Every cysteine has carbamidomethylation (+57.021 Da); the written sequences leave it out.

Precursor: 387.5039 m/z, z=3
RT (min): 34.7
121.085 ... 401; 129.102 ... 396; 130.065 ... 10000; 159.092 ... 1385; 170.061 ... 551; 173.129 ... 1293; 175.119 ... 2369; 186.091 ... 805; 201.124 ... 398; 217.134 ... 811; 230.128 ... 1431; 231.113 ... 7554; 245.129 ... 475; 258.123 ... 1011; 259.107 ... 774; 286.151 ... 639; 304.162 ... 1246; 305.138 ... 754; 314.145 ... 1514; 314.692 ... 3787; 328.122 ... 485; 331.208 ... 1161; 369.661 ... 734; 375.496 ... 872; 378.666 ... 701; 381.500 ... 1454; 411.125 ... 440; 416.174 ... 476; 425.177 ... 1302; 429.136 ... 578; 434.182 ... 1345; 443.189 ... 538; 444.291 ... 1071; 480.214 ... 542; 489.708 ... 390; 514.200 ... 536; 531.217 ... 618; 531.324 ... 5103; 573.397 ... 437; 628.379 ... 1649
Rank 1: QFEEIWER plus an aluminium ion in place of three protons (+23.958 Da), site not determined
Certainty: very likely
Source protein: Unconventional myosin-VI (MYO6, Q9UM54)
Position in protein: 1257-1264
Protein's organism: Homo sapiens
Measured neutral mass: 1159.490 Da
What each peak is:
  175.119 y_1
  314.145 y_4^2
  381.500 parent-18^3
  159.092 imm(W)
  434.182 y_6-18^2
  258.123 b_2-18
  259.107 b_2-17
  305.138 y_4-18^2
  369.661 y_5-18^2
  378.666 y_5^2
  443.189 y_6^2
  514.200 y_3
  328.122 y_2

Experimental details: The sample comes from Homo sapiens. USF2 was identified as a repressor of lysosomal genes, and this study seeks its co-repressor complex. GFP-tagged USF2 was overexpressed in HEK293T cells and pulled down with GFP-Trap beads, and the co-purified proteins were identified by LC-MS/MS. Digestion protease: trypsin. Spectra were recorded on Orbitrap Exploris 240 using HCD fragmentation.